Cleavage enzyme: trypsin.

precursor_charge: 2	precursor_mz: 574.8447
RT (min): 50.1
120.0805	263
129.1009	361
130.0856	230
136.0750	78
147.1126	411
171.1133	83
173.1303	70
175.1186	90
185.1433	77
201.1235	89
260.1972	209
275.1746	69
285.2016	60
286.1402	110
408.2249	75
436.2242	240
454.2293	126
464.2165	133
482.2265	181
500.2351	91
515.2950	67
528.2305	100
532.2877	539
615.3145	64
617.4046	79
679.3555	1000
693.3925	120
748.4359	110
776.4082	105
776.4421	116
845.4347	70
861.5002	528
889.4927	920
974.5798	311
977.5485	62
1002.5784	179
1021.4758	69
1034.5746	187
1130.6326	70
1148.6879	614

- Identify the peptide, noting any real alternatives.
  1. RIFDFPLIK - 0.99

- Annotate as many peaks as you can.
  120.0805 imm(F), 129.1009 y1-H2O, 130.0856 y1-NH3, 147.1126 y1, 260.1972 y2, 532.2877 b4, 617.4046 y5, 679.3555 b5, 776.4082 b6, 861.5002 a7, 889.4927 b7, 974.5798 y8-H2O, 1002.5784 b8, 1148.6879 precursor